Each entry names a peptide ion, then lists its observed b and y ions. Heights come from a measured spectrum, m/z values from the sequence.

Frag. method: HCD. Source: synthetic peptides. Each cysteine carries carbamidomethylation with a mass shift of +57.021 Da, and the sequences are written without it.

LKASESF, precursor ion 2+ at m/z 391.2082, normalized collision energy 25
166.086 [100%] y1 / 242.186 [15%] b2 / 253.118 [35%] y2 / 265.153 [2%] b5^2 /
308.669 [4%] b6^2 / 313.223 [3%] b3 / 382.161 [1%] y3 / 400.255 [4%] b4 /
469.193 [1%] y4 / 529.298 [16%] b5 / 540.230 [6%] y5 / 616.330 [42%] b6 /
668.325 [33%] y6

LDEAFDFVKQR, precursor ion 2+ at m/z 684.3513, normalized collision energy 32
175.119 [22%] y1 / 229.118 [74%] b2 / 303.178 [22%] y2 / 339.208 [5%] y5^2 /
358.161 [47%] b3 / 396.722 [6%] y6^2 / 429.198 [22%] b4 / 431.272 [39%] y3 /
470.256 [25%] y7^2 / 505.775 [30%] y8^2 / 530.341 [28%] y4 / 570.296 [36%] y9^2 /
576.266 [3%] b5 / 627.809 [40%] y10^2 / 677.409 [72%] y5 / 691.293 [5%] b6 /
792.436 [93%] y6 / 838.362 [2%] b7 / 939.505 [100%] y7 / 1010.542 [53%] y8 /
1139.584 [32%] y9 / 1193.584 [1%] b10 / 1254.611 [21%] y10

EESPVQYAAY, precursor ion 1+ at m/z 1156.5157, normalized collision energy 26
182.081 [1%] y1 / 253.118 [4%] y2 / 259.092 [2%] b2 / 324.155 [2%] y3 /
443.177 [3%] b4 / 487.219 [4%] y4 / 542.246 [22%] b5 / 615.277 [34%] y5 /
670.304 [53%] b6 / 714.346 [1%] y6 / 811.398 [59%] y7 / 833.368 [92%] b7 /
898.430 [22%] y8 / 904.405 [100%] b8 / 975.442 [75%] b9

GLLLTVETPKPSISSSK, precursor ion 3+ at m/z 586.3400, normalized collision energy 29
147.113 [2%] y1 / 171.113 [16%] b2 / 234.145 [2%] y2 / 284.197 [26%] b3 /
321.177 [1%] y3 / 397.281 [2%] b4 / 408.209 [2%] y4 / 465.766 [3%] y9^2 /
498.329 [1%] b5 / 516.290 [9%] y10^2 / 580.812 [9%] y11^2 / 630.346 [20%] y12^2 /
680.870 [100%] y13^2 / 705.378 [9%] y7 / 737.412 [77%] y14^2 / 793.954 [43%] y15^2 /
930.525 [14%] y9 / 1031.573 [4%] y10 / 1160.616 [4%] y11 / 1259.684 [1%] y12

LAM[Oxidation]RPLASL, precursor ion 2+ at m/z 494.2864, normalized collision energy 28
132.102 [36%] y1 / 185.128 [29%] b2 / 219.134 [90%] y2 / 290.171 [6%] y3 /
293.163 [3%] b5^2 / 332.164 [3%] b3 / 349.705 [11%] b6^2 / 385.223 [28%] b7^2 /
402.226 [1%] y7^2 / 428.739 [35%] b8^2 / 437.744 [8%] y8^2 / 488.265 [16%] b4 /
500.308 [10%] y5 / 585.318 [13%] b5 / 656.409 [14%] y6 / 698.402 [33%] b6 /
769.439 [100%] b7 / 803.444 [70%] y7 / 856.471 [50%] b8 / 874.482 [54%] y8

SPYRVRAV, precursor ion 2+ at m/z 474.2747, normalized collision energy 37
118.086 [35%] y1 / 185.092 [73%] b2 / 189.123 [31%] y2 / 300.701 [8%] y5^2 /
345.224 [38%] y3 / 348.155 [8%] b3 / 380.217 [96%] b6^2 / 382.232 [12%] y6^2 /
415.735 [31%] b7^2 / 430.759 [54%] y7^2 / 444.293 [100%] y4 / 504.257 [35%] b4 /
600.394 [12%] y5 / 603.325 [19%] b5 / 763.457 [8%] y6

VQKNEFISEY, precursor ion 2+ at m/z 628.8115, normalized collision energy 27
182.081 [100%] y1 / 228.134 [51%] b2 / 311.124 [20%] y2 / 356.229 [6%] b3 /
373.695 [12%] b6^2 / 398.156 [51%] y3 / 430.237 [8%] b7^2 / 470.272 [9%] b4 /
473.753 [11%] b8^2 / 511.240 [9%] y4 / 538.275 [11%] b9^2 / 579.277 [5%] y9^2 /
599.315 [19%] b5 / 658.308 [5%] y5 / 746.383 [35%] b6 / 859.467 [50%] b7 /
946.499 [20%] b8 / 1029.489 [47%] y8 / 1075.542 [15%] b9 / 1157.547 [7%] y9

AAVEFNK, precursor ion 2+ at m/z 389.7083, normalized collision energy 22
143.081 [46%] b2 / 147.113 [3%] y1 / 242.150 [9%] b3 / 261.156 [6%] y2 /
318.671 [36%] y5^2 / 354.190 [5%] y6^2 / 371.193 [2%] b4 / 408.224 [24%] y3 /
537.267 [54%] y4 / 636.335 [100%] y5 / 707.372 [19%] y6

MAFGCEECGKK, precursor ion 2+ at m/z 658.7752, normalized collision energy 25
147.113 [7%] y1 / 203.085 [27%] b2 / 275.208 [1%] y2 / 332.229 [4%] y3 /
350.153 [10%] b3 / 407.175 [4%] b4 / 455.691 [3%] y7^2 / 484.202 [9%] y8^2 /
492.260 [6%] y4 / 557.736 [100%] y9^2 / 567.205 [1%] b5 / 593.255 [31%] y10^2 /
621.302 [5%] y5 / 696.248 [2%] b6 / 750.345 [8%] y6 / 825.291 [2%] b7 /
910.376 [11%] y7 / 967.397 [37%] y8 / 985.321 [1%] b8 / 1114.466 [26%] y9 /
1170.438 [3%] b10 / 1185.503 [7%] y10